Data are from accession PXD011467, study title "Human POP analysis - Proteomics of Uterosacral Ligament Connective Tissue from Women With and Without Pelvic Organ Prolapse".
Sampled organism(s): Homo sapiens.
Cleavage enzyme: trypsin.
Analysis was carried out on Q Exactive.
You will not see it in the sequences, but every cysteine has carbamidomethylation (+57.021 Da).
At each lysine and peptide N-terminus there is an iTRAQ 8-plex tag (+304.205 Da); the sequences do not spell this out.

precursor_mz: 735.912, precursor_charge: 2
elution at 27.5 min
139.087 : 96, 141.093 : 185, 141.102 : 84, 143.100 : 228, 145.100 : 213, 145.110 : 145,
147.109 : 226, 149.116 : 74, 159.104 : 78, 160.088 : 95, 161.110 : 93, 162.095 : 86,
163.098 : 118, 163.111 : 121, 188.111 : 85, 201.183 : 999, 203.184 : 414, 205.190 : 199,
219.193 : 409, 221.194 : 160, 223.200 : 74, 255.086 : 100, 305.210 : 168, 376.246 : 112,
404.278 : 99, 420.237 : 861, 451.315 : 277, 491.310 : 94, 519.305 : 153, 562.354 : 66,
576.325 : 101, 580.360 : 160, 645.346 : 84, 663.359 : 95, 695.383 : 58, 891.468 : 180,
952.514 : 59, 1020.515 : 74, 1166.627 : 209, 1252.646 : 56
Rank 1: DVGSLDEK
Certainty: 0.99
Other contenders: n/a
Modified residues: only the fixed ones
Theoretical neutral mass: 1469.8187 Da
Matched intensity: 33%
Neutral mass: 1469.809 Da
Order not shown by the fragments: none
Labelled peaks: 420.237 b1, 451.315 y1, 891.468 b6, 305.210 whole tag, 580.360 y2, 519.305 b2, 576.325 b3, 663.359 b4, 491.310 a2, 645.346 b4-18, 1020.515 b7, 952.514 y6, 695.383 y3